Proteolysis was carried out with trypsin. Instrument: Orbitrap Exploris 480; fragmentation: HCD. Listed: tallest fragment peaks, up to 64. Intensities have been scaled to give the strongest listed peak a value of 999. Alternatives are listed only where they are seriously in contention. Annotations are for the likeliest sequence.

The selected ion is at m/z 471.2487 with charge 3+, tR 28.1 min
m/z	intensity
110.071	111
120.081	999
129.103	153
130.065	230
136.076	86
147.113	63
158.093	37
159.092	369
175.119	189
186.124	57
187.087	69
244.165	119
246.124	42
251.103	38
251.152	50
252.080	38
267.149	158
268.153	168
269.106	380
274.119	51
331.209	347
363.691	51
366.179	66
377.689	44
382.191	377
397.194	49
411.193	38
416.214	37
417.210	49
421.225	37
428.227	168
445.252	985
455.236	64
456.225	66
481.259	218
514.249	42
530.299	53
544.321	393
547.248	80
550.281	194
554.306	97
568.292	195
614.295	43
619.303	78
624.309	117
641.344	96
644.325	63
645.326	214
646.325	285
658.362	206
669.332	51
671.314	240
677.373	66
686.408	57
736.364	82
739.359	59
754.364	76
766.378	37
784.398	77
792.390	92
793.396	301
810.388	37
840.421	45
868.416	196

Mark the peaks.
imm. H 110.07, y1-NH3 158.09, imm. W 159.09, y1 175.12, int(SW-CO) 246.12, int(HI) 251.15, b2 269.11, int(SW) 274.12, y3 331.21, b6 2+ 377.69, b3 382.19, y4-NH3 428.23, y4 445.25, b4 481.26, y5 544.32, b5-H2O 550.28, b5 568.29, y6 658.36, b6-H2O 736.36, b6 754.36, a7 840.42, b7 868.42

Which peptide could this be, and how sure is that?
MHIVSWNVNGVR
Reliability: 99%

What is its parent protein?
Exodeoxyribonuclease III Xth (Celly_0293, F0RHL9, Cellulophaga lytica), residues 1 to 12.

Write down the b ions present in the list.
b2, b3, b4, b5, b6 and b7.

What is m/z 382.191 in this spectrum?
The signal at m/z 382.191 is annotated b3: the first 3 residues (MHI), charge 1+.